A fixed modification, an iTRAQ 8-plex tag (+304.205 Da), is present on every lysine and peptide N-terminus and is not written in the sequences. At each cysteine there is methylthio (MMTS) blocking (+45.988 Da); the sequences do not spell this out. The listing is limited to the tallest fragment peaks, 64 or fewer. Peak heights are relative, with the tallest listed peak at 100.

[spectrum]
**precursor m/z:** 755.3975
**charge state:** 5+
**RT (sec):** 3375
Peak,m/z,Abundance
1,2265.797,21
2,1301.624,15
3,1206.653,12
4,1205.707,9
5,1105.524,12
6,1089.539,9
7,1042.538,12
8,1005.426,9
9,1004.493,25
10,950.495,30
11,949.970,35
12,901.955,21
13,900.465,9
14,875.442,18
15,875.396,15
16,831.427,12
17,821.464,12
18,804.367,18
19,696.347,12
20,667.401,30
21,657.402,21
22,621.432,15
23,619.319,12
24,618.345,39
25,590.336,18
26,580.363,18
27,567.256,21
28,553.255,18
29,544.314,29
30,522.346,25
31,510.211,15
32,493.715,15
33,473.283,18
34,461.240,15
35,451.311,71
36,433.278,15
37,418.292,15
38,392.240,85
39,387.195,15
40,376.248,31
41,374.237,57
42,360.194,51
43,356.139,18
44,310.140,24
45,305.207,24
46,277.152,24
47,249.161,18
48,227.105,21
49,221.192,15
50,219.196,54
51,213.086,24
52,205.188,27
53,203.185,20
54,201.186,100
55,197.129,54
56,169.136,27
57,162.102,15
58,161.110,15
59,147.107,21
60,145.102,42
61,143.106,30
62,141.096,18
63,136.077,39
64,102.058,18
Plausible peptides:
1. SPEEGAETPVYLALLPPDAEGPHGQFVSEK - probable, 90%
Modifications: only the fixed ones; Molecular formula: C156[13C]14H262N40[15N]2O54; Share of listed intensity explained: 33%; Bond coverage: 9 of 29; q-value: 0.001; Source protein: Carbonyl reductase [NADPH] 1 (CBR1, P16152)
Ions assigned:
mz,ion
136.077,Imm-Y
310.140,internal PPD
360.194,internal PVY
392.240,b1
451.311,y1
461.240,internal TPVY
544.314,internal PVYLA
580.363,y2
590.336,a3
618.345,b3
657.402,internal PVYLAL
667.401,y3
875.442,b6
949.970,y15²⁺
1004.493,b7
1105.524,b8

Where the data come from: The sample material stems from Homo sapiens. The sample: strain: Calu-3; material: cells. enzyme=trypsin. Acquired on TripleTOF 5600.